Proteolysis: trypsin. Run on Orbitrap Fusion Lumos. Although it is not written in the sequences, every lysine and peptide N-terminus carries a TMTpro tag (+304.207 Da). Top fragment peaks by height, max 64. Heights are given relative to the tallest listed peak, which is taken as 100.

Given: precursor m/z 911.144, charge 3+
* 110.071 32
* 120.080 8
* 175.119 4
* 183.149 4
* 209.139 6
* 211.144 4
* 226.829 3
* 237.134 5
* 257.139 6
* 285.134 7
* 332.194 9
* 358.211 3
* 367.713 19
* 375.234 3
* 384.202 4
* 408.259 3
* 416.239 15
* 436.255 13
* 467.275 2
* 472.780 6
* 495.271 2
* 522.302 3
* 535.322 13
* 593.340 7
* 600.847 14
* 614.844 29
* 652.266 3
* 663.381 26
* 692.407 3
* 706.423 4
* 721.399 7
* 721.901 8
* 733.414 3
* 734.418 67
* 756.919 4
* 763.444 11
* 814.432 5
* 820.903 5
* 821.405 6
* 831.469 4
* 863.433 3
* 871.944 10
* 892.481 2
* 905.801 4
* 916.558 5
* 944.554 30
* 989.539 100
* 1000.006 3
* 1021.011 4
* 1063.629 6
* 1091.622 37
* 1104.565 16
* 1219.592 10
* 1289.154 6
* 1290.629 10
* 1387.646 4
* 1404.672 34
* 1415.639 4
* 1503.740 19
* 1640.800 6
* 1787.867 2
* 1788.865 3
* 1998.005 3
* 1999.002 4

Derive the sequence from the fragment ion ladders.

For precursor m/z 911.144 and charge 3+: neutral mass 2730.410 Da.

In the y series, reading runs from the C-terminus and begins at water plus a proton (19.018):
y1 175.119: +156.101 = R
y3 375.234: +200.115 = a gap (could be L/I + S, or T + V, in either order)
y4 522.302: +147.068 = F
y5 593.340: +71.038 = A
y6 692.407: +99.067 = V
y7 763.444: +71.037 = A
y8 892.481: +129.037 = E
y9 989.539: +97.058 = P
y10 1104.565: +115.026 = D
y11 1219.592: +115.027 = D
y12 1290.629: +71.037 = A
y13 1404.672: +114.043 = N
y14 1503.740: +99.068 = V
y15 1640.800: +137.060 = H
y16 1787.867: +147.067 = F
y18 1998.005: +210.138 = a gap (could be L/I + P, in either order)
From the final y ion to the full peptide (MH+): 733.41 = a gap of unknown composition

b ions read from the N-terminal end; the starting point is a proton (1.007):
b1 436.255: +435.248 = M with the terminal +304.21
b2 535.322: +99.067 = V
b3 663.381: +128.059 = Q
b4 734.418: +71.037 = A
b5 831.469: +97.051 = P
b6 944.554: +113.085 = L/I
b7 1091.622: +147.068 = F

Sequence with mass gaps: MVQAPLFHVNADDPEAVAF<200.115>R. Leu and Ile weigh the same, so both are written L.

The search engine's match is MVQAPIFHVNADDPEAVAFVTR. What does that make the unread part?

VT accounts for the 200.115 gap (calc. 200.116).
Total: 2730.412 Da calculated, 2730.410 Da from the precursor.

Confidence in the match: confident
Peaks accounted for: y1+ (175.12), y3+ (375.23), y4+ (522.30), y5+ (593.34), y6+ (692.41), y7+ (763.44), y8+ (892.48), y9+ (989.54), y9++ (495.27), y10+ (1104.57), y11+ (1219.59), y12+ (1290.63), y13+ (1404.67), y14+ (1503.74), y15+ (1640.80), y15++ (820.90), y16+ (1787.87), y18+ (1998.01), b1+ (436.26), b2+ (535.32), b3+ (663.38), b4+ (734.42), b5+ (831.47), b6+ (944.55), b7+ (1091.62), b8++ (614.84), b10++ (721.40), b11++ (756.92), b12++ (814.43), b13++ (871.94), y3-NH3+ (358.21), y13-NH3+ (1387.65), b13-NH3++ (863.43), a1+ (408.26), a4+ (706.42), a6+ (916.56), a7+ (1063.63), internal PI-CO (183.15), internal HV-CO (209.14), internal PI (211.14), internal HV (237.13), internal FH-CO (257.14), internal FH (285.13), internal FHV (384.20), imm. H (110.07), imm. F (120.08), b10++ isotope (721.90), y15++ isotope (821.41), y16+ isotope (1788.87), y18+ isotope (1999.00)